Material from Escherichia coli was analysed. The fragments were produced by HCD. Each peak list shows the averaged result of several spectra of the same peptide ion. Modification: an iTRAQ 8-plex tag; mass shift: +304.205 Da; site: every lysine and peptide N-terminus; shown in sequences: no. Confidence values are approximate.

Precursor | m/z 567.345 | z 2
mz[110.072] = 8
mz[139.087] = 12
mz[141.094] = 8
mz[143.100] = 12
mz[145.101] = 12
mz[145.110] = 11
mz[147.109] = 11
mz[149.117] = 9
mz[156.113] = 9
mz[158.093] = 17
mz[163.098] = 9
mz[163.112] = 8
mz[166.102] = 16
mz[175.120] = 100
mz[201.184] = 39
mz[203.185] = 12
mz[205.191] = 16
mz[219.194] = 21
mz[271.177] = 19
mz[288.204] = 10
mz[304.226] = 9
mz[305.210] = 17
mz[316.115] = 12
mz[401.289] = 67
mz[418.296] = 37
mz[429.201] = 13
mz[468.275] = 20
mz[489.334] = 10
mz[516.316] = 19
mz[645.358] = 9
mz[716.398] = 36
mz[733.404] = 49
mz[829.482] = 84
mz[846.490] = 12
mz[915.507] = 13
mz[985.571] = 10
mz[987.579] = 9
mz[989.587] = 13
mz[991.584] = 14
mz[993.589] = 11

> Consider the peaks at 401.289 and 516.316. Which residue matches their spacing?
They sit 115.027 apart, and that matches aspartate (D) (residue mass 115.027).

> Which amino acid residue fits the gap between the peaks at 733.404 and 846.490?
The observed gap, 113.086, agrees with the residue mass of leucine or isoleucine (L/I), 113.084.

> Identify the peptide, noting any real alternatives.
  LAEDILR	very strong

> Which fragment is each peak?
| m/z | ion |
|---|---|
| 158.093 | y1-NH3 |
| 175.120 | y1 |
| 271.177 | y2-NH3 |
| 288.204 | y2 |
| 305.210 | intact tag |
| 316.115 | int. AED |
| 401.289 | y3 |
| 418.296 | b1 |
| 429.201 | int. AEDI |
| 489.334 | b2 |
| 516.316 | y4 |
| 645.358 | y5 |
| 716.398 | y6 |
| 733.404 | b4 |
| 846.490 | b5 |

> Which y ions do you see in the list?
y1, y2, y3, y4, y5 and y6.

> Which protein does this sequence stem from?
HTH-type transcriptional regulator YjdC (yjdC, P0ACU7), residues 174 to 180.

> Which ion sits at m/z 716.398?
The signal at m/z 716.398 is annotated y6: the last 6 residues (AEDILR), charge 1+.